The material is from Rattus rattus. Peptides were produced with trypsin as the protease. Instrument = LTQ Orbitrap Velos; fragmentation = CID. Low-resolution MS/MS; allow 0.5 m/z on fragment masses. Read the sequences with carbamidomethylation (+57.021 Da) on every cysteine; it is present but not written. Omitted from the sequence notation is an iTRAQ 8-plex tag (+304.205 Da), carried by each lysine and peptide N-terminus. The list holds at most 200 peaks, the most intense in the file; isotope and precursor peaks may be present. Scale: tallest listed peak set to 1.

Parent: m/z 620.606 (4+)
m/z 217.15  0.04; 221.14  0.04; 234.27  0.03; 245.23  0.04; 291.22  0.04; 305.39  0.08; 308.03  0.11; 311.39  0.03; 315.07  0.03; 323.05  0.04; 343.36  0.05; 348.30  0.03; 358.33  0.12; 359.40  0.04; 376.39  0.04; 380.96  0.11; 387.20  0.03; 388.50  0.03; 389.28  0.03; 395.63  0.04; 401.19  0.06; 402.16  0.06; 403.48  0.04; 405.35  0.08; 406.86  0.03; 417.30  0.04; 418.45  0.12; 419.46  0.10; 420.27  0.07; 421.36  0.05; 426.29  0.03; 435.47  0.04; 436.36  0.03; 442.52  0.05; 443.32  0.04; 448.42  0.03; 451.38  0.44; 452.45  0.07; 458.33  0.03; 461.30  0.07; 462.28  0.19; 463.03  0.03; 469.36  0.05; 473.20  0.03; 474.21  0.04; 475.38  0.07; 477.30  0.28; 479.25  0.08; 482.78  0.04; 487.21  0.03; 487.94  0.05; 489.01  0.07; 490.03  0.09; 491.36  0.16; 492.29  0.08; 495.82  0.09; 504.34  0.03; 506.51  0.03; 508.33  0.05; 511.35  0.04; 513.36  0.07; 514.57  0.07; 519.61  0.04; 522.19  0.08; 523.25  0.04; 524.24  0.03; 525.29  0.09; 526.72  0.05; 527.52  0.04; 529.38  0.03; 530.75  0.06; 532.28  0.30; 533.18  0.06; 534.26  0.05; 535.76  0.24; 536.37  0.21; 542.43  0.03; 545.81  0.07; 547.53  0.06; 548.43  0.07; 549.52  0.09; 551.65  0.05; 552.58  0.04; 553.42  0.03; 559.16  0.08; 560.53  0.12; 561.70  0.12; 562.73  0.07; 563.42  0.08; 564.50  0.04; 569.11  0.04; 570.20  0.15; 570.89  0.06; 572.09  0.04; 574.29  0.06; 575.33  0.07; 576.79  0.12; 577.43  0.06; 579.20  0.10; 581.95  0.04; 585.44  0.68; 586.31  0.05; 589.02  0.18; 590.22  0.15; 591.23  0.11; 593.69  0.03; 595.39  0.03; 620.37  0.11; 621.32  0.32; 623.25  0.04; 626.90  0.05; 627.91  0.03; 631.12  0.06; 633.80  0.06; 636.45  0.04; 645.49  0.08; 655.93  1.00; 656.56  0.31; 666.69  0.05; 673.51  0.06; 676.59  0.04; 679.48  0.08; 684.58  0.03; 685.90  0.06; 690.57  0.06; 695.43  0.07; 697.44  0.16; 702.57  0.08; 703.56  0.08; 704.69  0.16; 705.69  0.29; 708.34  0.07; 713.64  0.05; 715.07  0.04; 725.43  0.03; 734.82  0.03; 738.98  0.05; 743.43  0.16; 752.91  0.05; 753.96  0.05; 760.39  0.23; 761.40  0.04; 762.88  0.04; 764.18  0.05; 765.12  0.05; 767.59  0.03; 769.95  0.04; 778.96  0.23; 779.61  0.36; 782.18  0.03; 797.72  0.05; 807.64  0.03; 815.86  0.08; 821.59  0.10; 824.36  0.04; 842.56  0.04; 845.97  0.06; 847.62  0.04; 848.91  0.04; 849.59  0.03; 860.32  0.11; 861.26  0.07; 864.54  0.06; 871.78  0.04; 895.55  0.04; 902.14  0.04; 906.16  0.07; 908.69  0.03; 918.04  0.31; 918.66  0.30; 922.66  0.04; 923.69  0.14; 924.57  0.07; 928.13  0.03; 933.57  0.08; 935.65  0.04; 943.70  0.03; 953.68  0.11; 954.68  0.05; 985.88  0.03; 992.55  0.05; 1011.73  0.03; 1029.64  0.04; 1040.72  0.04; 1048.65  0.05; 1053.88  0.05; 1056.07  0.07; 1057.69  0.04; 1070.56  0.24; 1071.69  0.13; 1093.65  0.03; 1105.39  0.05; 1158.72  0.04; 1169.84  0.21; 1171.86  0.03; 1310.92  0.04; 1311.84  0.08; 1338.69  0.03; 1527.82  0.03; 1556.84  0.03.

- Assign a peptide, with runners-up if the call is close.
  NLIDYFVPFLPLEYK
Chance of being right: 99%

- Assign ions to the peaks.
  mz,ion
655.93,y8++
585.44,b7++
451.38,y1
918.04,y12++
532.28,b2
705.69,y9++
477.30,y5++
1070.56,b6
778.96,y10++
760.39,b4
1169.84,b7
462.28,b5++
743.43,y3
923.69,b5
1071.69,b6 iso1
380.96,b4++
308.03,y2++
860.32,y11++ or b12-H2O++
953.68,y5
645.49,b3
452.45,y1 iso1
924.57,b5 iso1
533.18,b2 iso1
954.68,y5 iso1
761.40,b4 iso1
1556.84,y10

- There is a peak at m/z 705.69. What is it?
  The peak at m/z 705.69 is y9++: the last 9 residues (VPFLPLEYK), charge 2+.

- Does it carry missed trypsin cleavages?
  Count: 0.